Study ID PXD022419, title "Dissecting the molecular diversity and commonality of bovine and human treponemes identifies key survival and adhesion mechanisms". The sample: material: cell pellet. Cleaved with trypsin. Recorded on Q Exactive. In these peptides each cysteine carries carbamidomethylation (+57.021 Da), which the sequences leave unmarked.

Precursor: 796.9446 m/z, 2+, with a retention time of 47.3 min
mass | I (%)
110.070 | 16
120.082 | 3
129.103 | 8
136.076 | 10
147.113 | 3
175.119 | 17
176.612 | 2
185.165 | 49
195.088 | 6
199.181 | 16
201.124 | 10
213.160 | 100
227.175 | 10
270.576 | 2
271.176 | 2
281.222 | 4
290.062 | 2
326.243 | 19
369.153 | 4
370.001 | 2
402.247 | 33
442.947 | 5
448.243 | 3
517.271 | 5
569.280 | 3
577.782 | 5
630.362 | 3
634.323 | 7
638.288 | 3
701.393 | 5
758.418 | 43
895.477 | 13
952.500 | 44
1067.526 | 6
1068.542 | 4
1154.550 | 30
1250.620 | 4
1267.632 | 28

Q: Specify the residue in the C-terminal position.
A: Arginine, written R.

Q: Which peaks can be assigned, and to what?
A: [(110.070, "H immonium"), (175.119, "y1"), (185.165, "a2"), (195.088, "int(GH)"), (199.181, "int(LI-CO)"), (201.124, "int(IS)"), (213.160, "b2"), (227.175, "int(LI)"), (271.176, "y2-NH3"), (326.243, "b3"), (402.247, "y3"), (448.243, "y8 2+"), (517.271, "y4"), (577.782, "y11 2+"), (630.362, "y5"), (634.323, "y12 2+"), (701.393, "y6"), (758.418, "y7"), (895.477, "y8"), (952.500, "y9"), (1067.526, "y10"), (1154.550, "y11"), (1250.620, "y12-NH3"), (1267.632, "y12")]

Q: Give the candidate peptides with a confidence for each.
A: VLIISDGHGAIDNLR
Est. probability: 99%
Other possibilities: none in contention